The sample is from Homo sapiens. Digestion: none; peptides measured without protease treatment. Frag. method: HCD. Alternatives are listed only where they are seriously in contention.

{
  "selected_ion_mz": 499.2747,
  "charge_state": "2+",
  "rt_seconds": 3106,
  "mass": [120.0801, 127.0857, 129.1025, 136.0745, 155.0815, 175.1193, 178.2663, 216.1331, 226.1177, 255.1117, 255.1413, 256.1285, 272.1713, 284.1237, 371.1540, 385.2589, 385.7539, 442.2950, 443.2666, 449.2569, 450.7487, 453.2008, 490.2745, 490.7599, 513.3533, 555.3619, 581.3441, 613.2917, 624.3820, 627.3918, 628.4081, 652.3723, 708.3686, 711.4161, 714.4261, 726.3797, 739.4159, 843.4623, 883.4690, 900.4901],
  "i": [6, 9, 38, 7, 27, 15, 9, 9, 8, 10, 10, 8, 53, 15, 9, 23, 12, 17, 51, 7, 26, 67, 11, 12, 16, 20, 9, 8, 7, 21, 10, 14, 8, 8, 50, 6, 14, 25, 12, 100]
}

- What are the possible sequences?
  PGESNKIPR
Certainty: 99%

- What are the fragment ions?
  127.09  a2
155.08  b2
175.12  y1
255.14  y2-NH3
256.13  a3
272.17  y2
284.12  b3
371.15  b4
385.26  y3
450.75  y8(2+)
490.27  parent-H2O(2+)
490.76  parent-NH3(2+)
513.35  y4
613.29  b6
627.39  y5
708.37  b7-H2O
714.43  y6
726.38  b7
843.46  y7
883.47  y8-NH3
900.49  y8